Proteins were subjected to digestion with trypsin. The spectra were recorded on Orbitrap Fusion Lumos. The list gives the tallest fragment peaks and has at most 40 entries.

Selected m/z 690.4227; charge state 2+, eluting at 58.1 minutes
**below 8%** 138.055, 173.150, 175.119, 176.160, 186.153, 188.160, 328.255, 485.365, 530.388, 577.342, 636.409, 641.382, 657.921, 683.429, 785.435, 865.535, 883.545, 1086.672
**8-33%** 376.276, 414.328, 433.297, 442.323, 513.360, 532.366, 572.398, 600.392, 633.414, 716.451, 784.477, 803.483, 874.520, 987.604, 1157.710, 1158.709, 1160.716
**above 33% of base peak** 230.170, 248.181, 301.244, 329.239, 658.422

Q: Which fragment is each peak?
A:
ion	m/z
y1	376.276
y2	433.297
y3	532.366
y4	633.414
b1	329.239
b2	442.323
b3	513.360
b4	600.392
y5-CH4SO	716.451
y6-CH4SO	803.483
y7-CH4SO	874.520
y8-CH4SO	987.604
b5-CH4SO	683.429
b6-CH4SO	784.477
b7-CH4SO	883.545
a1	301.244
a2	414.328
a3	485.365
a4	572.398
p-CH4SO++	658.422
cleaved tag	230.170

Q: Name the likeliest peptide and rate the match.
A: [+229.1629]-VIASM[+15.9949]TVGK[+229.1629]
Confidence: very high

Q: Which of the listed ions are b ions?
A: b1, b2, b3 and b4.

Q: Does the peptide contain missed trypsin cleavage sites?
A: The peptide contains none.